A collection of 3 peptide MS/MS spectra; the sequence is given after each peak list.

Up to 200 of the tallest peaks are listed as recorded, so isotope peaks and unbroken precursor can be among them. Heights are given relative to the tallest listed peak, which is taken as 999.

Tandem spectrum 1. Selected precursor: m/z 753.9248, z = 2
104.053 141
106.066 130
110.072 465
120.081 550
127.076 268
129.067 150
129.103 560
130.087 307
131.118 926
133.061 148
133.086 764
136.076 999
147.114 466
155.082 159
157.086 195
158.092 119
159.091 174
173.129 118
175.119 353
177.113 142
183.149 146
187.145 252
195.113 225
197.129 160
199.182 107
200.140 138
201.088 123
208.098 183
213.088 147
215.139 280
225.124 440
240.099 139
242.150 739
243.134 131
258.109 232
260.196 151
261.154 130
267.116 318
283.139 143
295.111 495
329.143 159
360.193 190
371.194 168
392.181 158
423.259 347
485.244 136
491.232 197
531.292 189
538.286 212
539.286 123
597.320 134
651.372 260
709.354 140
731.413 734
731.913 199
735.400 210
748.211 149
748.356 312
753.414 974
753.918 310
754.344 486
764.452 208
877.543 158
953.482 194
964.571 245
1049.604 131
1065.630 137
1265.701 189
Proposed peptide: LQEATSILLDYLK 99%
Molecular formula: C69H115N15O22
Cleavages seen: 11 of 12
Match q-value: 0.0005
Observed mass: 1505.835 Da
Order taken from the database: L1-Q2
Assignments: 147.114 (y1), 260.196 (y2), 423.259 (y3), 538.286 (y4), 651.372 (y5), 764.452 (y6), 877.543 (y7), 964.571 (y8), 1065.630 (y9), 1265.701 (y11), 242.150 (b2), 371.194 (b3), 129.103 (y1-H2O), 130.087 (y1-NH3), 225.124 (b2-NH3), 329.143 (int QEA), 392.181 (int LDY), 136.076 (imm Y), 539.286 (y4 M+1)

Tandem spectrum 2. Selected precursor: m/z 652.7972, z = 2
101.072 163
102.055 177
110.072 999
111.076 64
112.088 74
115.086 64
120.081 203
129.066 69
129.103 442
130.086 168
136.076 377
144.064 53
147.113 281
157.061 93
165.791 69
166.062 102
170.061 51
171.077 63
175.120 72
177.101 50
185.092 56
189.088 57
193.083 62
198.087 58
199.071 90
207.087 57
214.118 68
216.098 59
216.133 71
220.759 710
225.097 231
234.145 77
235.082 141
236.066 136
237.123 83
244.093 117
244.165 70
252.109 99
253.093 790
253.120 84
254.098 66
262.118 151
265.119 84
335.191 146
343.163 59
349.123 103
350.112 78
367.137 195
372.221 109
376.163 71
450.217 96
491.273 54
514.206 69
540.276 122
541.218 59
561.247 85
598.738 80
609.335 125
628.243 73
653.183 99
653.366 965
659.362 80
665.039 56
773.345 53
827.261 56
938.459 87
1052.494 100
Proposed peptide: DHNFNVQDTSK 99%
Molecular formula: C54H81N17O21
Cleavages seen: 8 of 10
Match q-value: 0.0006
Observed mass: 1303.580 Da
Order taken from the database: D1-H2, V6-Q7
Assignments: 147.113 (y1), 234.145 (y2), 335.191 (y3), 450.217 (y4), 938.459 (y8), 1052.494 (y9), 253.093 (b2), 367.137 (b3), 514.206 (b4), 628.243 (b5), 129.103 (y1-H2O), 130.086 (y1-NH3), 216.133 (y2-H2O), 561.247 (y5-NH3), 235.082 (b2-H2O), 349.123 (b3-H2O), 350.112 (b3-NH3), 225.097 (a2), 171.077 (int TS-H2O), 189.088 (int TS), 214.118 (int NV), 216.098 (int QD-CO), 244.093 (int QD), 252.109 (int HN), 262.118 (int NF), 343.163 (int VQD), 376.163 (int NFN), 101.072 (imm Q), 110.072 (imm H), 120.081 (imm F), 111.076 (imm H M+1), 254.098 (b2 M+1)

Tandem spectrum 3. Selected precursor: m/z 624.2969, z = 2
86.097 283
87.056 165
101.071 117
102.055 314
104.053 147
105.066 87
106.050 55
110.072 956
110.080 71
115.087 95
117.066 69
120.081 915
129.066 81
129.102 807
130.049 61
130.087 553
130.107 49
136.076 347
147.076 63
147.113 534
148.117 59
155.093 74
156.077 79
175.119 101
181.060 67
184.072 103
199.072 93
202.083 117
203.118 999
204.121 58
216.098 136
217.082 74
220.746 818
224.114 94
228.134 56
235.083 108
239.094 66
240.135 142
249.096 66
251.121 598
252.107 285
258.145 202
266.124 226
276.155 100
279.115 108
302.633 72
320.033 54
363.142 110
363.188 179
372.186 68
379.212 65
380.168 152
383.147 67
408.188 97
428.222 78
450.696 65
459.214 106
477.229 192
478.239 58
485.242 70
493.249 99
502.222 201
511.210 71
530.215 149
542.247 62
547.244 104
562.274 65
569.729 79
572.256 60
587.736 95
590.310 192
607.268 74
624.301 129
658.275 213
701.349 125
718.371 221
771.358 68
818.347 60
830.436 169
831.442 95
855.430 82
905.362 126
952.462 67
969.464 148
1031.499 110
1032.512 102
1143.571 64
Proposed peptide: FMNHQINSEK 99%
Molecular formula: C53H82N16O17S
Cleavages seen: 8 of 9
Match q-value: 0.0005
Observed mass: 1246.579 Da
Order taken from the database: F1-M2
Assignments: 147.113 (y1), 276.155 (y2), 363.188 (y3), 477.229 (y4), 590.310 (y5), 718.371 (y6), 855.430 (y7), 428.222 (y7^2), 969.464 (y8), 485.242 (y8^2), 279.115 (b2), 530.215 (b4), 658.275 (b5), 771.358 (b6), 129.102 (y1-H2O), 130.087 (y1-NH3), 258.145 (y2-H2O), 459.214 (y4-H2O), 701.349 (y6-NH3), 952.462 (y8-NH3), 542.247 (b9-H2O^2), 251.121 (a2), 502.222 (a4), 184.072 (int NS-H2O), 199.072 (int SE-H2O), 202.083 (int NS), 217.082 (int SE), 224.114 (int NH-CO), 228.134 (int IN), 252.107 (int NH), 266.124 (int HQ), 380.168 (int NHQ), 383.147 (int MNH), 493.249 (int NHQI), 511.210 (int MNHQ), 86.097 (imm L/I), 87.056 (imm N), 101.071 (imm Q), 102.055 (imm E), 104.053 (imm M), 110.072 (imm H), 120.081 (imm F), 130.107 (y1-H2O M+1), 148.117 (y1 M+1)

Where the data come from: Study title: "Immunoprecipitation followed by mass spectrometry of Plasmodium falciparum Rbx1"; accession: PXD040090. Biological source: Plasmodium falciparum 3D7. Sample conditions: genotype: episomal PfRbx1-myc expression; treatment: Myc-Trap immunoprecipitation; extract: anti-Myc immunoprecipitate eluate. The proteins were cleaved with trypsin. MS instrument: Q Exactive HF | fragmentation: HCD.